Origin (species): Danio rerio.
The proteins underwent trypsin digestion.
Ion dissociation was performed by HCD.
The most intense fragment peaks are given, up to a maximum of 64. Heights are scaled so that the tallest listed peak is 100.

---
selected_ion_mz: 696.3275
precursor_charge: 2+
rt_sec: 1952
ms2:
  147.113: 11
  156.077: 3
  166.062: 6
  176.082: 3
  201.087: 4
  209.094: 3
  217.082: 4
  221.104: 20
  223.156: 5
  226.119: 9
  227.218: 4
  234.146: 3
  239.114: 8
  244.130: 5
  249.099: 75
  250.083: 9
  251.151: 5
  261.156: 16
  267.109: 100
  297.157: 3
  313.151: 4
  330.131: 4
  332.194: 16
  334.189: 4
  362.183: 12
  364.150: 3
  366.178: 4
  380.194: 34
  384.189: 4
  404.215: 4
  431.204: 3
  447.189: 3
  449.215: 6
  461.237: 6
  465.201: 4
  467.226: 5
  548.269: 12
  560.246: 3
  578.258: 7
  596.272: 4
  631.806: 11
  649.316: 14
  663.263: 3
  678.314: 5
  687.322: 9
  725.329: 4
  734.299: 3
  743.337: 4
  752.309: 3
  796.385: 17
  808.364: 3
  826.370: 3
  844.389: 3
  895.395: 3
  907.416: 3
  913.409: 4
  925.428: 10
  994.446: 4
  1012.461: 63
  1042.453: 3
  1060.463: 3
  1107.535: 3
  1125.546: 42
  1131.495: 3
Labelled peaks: b2 267.11, b2-H2O 249.10, y9 1012.46, y10 1125.55, b3 380.19, y7 796.39, y3 332.19, y2 261.16, y6 649.32, y5 548.27, b3-H2O 362.18, y1 147.11, y11++ 631.81, y8 925.43, parent-H2O++ 687.32, a2 239.11, b5-H2O 578.26, b4-H2O 449.22, y4 461.24, internal HI-CO 223.16, internal HI 251.15, b4 467.23, y2-NH3 244.13, internal SEFT 465.20, b8-H2O 913.41, internal SE 217.08, b5 596.27, b6-H2O 725.33, y9-H2O 994.45, internal EA 201.09, b6 743.34, y10-H2O 1107.54, b9 1060.46, b7 844.39, b10 1131.50, b9-H2O 1042.45, internal SEF 364.15, y8-H2O 907.42, b7-H2O 826.37
Best hit: EHISEFTSEANK (confident)
Modified residues: none; Formula: C59H90N16O23; Calculated monoisotopic mass: 1390.6365 Da; Error: +2.9 ppm; Matched intensity: 83%; Bonds covered: 11 of 11; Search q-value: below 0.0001; Protein: 2',3'-cyclic-nucleotide 3'-phosphodiesterase (cnp, A0AC58J1L0); Order not fixed by the main ion series: none